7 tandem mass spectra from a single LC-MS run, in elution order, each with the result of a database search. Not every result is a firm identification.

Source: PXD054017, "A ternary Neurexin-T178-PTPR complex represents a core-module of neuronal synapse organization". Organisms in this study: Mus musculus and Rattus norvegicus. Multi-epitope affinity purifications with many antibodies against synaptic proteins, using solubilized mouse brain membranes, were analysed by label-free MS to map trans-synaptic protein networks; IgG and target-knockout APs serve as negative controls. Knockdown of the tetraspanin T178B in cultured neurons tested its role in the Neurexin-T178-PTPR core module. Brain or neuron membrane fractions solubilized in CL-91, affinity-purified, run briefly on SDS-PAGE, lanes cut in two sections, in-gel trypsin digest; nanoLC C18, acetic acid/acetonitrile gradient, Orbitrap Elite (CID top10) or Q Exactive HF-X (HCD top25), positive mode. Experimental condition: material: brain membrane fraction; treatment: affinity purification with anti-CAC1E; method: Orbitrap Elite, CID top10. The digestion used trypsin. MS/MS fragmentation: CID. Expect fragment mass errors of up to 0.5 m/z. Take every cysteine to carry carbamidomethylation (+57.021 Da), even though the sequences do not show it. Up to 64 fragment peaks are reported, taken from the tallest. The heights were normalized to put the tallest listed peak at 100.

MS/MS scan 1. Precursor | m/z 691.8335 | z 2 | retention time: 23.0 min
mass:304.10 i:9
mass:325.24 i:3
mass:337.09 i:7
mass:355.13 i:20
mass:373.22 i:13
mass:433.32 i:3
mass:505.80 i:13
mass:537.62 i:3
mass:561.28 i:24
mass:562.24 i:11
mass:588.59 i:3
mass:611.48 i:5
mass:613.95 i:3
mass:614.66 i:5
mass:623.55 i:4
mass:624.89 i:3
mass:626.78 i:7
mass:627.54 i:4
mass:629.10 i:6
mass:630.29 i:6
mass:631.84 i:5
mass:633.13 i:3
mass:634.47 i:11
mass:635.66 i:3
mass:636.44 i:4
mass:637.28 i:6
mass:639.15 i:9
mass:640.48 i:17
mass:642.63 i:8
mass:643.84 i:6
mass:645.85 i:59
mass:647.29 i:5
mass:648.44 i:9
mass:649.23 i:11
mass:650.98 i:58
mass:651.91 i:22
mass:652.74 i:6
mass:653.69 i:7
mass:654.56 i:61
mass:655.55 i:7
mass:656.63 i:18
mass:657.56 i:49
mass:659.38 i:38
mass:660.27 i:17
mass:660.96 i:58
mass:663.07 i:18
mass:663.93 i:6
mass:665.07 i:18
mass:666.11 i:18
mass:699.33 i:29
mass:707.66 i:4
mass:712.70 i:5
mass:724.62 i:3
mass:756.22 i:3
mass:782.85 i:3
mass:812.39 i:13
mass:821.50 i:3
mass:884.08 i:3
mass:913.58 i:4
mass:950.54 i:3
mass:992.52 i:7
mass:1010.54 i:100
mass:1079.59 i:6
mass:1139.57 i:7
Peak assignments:
  304.10 y(2)
  433.32 y(3)
  562.24 y(4)
  699.33 y(5)
  812.39 y(6)
  913.58 y(7)
  1010.54 y(8)
  505.80 y(8)++
  1139.57 y(9)
  634.47 y(10)++
  373.22 b(3)
  821.50 b(7)
  950.54 b(8)
  1079.59 b(9)
  992.52 y(8)-H2O
  561.28 y(9)-H2O++
  355.13 b(3)-H2O
Match: S[Formyl]KEPTIHEEER (0.50); or [Formyl]-SKEPTIHEEER (0.25); or SK[Formyl]EPTIHEEER (0.15)
Same sequence; the site is what is uncertain.

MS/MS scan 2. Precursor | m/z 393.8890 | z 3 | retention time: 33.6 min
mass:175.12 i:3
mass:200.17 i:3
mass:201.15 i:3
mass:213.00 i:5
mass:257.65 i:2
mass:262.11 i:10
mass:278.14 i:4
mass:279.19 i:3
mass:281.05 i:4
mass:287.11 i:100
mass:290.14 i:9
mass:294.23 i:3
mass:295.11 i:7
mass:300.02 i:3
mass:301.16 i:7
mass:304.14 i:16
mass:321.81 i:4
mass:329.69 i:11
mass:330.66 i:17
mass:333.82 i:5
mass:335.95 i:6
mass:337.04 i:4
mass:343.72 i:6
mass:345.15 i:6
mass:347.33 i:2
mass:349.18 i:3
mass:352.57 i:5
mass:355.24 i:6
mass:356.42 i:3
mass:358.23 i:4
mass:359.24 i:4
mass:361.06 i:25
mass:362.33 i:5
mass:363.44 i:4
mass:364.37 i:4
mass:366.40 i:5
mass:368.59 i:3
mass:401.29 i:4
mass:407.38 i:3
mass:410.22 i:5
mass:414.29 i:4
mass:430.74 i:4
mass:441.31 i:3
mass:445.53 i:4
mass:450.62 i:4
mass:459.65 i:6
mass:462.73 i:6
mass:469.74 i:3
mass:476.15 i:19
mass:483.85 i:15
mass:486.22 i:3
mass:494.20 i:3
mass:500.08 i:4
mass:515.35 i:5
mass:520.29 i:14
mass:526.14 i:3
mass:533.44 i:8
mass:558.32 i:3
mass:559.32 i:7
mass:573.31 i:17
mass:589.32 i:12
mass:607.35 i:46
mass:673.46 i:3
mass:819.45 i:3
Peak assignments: no ion series assigned
Match: none found

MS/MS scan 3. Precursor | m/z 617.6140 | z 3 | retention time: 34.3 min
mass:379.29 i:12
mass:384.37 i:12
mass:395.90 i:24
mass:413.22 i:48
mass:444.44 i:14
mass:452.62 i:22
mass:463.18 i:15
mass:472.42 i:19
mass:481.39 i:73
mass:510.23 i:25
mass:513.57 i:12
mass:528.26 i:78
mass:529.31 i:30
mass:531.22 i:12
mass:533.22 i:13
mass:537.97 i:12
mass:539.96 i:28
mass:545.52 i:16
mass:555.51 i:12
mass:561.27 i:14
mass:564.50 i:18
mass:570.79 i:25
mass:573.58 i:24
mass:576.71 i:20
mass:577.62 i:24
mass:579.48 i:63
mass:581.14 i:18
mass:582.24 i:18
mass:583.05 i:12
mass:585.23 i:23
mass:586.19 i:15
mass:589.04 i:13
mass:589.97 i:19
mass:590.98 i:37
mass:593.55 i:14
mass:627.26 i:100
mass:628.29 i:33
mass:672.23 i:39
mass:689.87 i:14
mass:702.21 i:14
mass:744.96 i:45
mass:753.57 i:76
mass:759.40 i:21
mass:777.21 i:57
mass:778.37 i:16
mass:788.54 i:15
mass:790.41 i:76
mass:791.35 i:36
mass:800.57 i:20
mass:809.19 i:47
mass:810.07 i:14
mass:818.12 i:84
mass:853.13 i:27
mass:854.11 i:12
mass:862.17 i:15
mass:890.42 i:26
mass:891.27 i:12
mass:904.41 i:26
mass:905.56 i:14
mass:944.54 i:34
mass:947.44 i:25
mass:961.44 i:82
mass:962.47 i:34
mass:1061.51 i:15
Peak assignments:
  413.22 y(3)
  528.26 y(4)
  627.26 y(5)
  790.41 y(6)
  904.41 y(7)
  452.62 y(7)++
  961.44 y(8)
  481.39 y(8)++
  537.97 y(9)++
  753.57 y(12)++
  818.12 y(13)++
  579.48 y(14)+++
  777.21 b(6)
  890.42 b(7)
  947.44 b(8)
  1061.51 b(9)
  531.22 b(9)++
  788.54 b(13)++
  853.13 b(14)++
  510.23 y(4)-H2O
  529.31 y(4) isotope
  628.29 y(5) isotope
  778.37 b(6) isotope
  791.35 y(6) isotope
  891.27 b(7) isotope
  905.56 y(7) isotope
  962.47 y(8) isotope
Match: DTEKE[Methyl]CIGNYVDHEK (0.50); or DTEK[Methyl]ECIGNYVDHEK (0.30); or DTE[Methyl]KECIGNYVDHEK (0.10)
Same sequence; the site is what is uncertain.

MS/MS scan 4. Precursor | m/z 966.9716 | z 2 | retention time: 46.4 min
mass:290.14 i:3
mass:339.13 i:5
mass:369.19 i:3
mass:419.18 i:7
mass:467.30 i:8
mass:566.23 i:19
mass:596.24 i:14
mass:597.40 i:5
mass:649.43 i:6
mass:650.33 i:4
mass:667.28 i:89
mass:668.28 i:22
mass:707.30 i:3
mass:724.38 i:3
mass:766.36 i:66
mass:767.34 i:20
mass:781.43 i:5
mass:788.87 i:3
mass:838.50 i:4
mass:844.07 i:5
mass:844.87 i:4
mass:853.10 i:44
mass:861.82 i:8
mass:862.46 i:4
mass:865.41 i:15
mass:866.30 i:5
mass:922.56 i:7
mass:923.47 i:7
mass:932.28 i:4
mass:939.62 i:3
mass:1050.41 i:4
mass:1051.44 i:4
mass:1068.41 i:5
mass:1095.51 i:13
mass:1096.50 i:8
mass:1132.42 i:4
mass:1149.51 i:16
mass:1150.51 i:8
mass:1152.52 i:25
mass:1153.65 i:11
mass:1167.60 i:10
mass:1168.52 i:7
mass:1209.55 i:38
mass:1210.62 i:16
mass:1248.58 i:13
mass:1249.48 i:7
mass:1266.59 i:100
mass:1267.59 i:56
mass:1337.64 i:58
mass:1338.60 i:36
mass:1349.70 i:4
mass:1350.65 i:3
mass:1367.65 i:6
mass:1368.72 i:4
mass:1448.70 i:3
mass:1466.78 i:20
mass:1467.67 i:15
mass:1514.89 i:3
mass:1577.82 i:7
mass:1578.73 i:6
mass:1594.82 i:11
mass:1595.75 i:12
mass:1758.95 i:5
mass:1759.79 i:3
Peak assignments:
  290.14 y(2)
  419.18 y(3)
  566.23 y(4)
  766.36 y(6)
  865.41 y(7)
  1095.51 y(9)
  1152.52 y(10)
  1209.55 y(11)
  1266.59 y(12)
  1337.64 y(13)
  1466.78 y(14)
  1594.82 y(15)
  861.82 y(16)++
  339.13 b(3)
  467.30 b(4)
  596.24 b(5)
  724.38 b(7)
  781.43 b(8)
  838.50 b(9)
  1068.41 b(11)
  1167.60 b(12)
  1367.65 b(14)
  1514.89 b(15)
  1758.95 b(17)
  1448.70 y(14)-H2O
  1577.82 y(15)-NH3
  788.87 y(15)-H2O++
  853.10 y(16)-H2O++
  707.30 b(7)-NH3
  1050.41 b(11)-H2O
  1051.44 b(11)-NH3
  1149.51 b(12)-H2O
  1349.70 b(14)-H2O
  667.28 y(5) or b(6)
  1248.58 b(13)-H2O or y(12)-H2O
  597.40 b(5) isotope
  767.34 y(6) isotope
  866.30 y(7) isotope
  1096.50 y(9) isotope
  1153.65 y(10) isotope
  1168.52 b(12) isotope
  1210.62 y(11) isotope
  1267.59 y(12) isotope
  1338.60 y(13) isotope
  1368.72 b(14) isotope
  1467.67 y(14) isotope
  1578.73 y(15)-NH3 isotope
  1595.75 y(15) isotope
  1759.79 b(17) isotope
Match: PIQQEAGGGETVVTFEDR (0.99)
Molecular formula: C82H129N23O31
Share of listed intensity explained: 90%
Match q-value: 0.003

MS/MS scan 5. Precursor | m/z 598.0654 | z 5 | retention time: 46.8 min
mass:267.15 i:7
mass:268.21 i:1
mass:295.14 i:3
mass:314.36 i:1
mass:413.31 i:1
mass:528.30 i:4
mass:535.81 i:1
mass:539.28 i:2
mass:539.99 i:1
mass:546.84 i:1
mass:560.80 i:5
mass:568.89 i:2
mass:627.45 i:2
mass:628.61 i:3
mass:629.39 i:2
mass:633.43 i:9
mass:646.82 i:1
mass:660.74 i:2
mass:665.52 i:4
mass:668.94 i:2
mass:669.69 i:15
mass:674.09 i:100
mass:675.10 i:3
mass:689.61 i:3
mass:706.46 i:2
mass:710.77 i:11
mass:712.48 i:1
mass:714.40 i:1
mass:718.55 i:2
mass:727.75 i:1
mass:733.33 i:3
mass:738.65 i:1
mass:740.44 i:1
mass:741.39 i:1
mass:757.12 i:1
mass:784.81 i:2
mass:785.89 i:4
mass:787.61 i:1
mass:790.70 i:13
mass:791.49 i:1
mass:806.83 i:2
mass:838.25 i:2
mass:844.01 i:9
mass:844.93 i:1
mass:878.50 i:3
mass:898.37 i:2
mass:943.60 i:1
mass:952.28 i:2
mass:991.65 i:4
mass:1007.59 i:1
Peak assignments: no ion series assigned
Match: unknown

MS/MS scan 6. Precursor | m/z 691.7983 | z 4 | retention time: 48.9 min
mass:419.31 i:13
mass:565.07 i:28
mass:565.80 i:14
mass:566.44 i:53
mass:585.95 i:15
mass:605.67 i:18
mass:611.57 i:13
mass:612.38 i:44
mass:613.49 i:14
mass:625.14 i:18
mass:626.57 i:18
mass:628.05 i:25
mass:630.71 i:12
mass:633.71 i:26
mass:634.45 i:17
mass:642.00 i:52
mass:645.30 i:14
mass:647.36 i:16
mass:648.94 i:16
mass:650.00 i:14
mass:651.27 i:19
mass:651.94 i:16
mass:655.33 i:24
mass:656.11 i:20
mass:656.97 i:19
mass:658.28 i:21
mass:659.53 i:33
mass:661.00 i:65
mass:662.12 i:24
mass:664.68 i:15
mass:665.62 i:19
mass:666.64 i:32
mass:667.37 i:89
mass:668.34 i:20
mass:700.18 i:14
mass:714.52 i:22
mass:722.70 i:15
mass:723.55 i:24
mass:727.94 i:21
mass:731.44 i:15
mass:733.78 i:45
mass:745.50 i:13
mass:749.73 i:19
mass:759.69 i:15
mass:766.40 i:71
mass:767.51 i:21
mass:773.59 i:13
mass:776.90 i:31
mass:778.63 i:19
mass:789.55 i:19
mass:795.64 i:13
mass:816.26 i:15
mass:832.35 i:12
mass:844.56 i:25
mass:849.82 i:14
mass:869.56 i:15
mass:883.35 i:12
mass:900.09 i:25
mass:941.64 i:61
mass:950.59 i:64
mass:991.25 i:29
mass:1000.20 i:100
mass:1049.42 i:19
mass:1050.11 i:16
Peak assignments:
  419.31 y(3)
  566.44 y(4)
  667.37 y(5)
  766.40 y(6)
  733.78 y(14)++
  832.35 b(7)
  585.95 b(10)++
  714.52 b(12)++
  778.63 b(14)++
  900.09 b(17)++
  950.59 b(18)++
  1000.20 b(19)++
  1049.42 b(20)++
  941.64 b(18)-H2O++
  668.34 y(5) isotope
  767.51 y(6) isotope
Match: SCHGN[Deamidated]CDPIQQEAGGGETVVTFEDR (0.75); or SCHGNCDPIQ[Deamidated]QEAGGGETVVTFEDR (0.10); or SCHGNCDPIQQ[Deamidated]EAGGGETVVTFEDR (0.05)
Same sequence; the site is what is uncertain.

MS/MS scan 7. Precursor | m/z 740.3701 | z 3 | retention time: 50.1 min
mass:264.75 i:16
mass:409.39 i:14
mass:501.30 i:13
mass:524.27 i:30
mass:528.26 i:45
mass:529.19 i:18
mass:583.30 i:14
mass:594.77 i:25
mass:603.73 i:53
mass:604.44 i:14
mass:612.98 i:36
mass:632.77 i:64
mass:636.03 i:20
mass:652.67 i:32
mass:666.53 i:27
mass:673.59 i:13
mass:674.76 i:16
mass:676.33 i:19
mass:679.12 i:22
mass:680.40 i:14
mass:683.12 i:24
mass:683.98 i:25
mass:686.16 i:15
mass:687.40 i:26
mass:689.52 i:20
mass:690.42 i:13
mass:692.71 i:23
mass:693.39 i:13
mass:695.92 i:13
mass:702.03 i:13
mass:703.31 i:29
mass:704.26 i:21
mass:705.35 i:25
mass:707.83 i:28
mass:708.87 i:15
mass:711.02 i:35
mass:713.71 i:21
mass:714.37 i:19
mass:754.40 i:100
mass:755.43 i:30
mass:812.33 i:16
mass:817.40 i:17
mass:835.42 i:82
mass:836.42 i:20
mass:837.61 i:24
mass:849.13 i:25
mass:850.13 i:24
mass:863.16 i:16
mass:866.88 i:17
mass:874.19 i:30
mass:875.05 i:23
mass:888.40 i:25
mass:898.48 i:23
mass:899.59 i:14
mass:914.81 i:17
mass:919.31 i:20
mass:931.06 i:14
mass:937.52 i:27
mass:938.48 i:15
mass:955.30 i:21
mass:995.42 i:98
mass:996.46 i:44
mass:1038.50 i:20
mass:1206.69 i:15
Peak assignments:
  528.26 y(6)
  264.75 y(6)++
  754.40 y(8)
  898.48 y(10)
  612.98 y(14)++
  692.71 y(15)++
  524.27 b(4)
  835.42 b(7)
  995.42 b(8)
  632.77 b(11)++
  1038.50 y(12)-H2O
  705.35 b(6)-NH3
  817.40 b(7)-H2O
  529.19 y(6) isotope
  755.43 y(8) isotope
  836.42 b(7) isotope
  899.59 y(10) isotope
  996.46 b(8) isotope
Match: [Formyl]-RLPEPTLCPATGGSPEPGAAGR (0.35)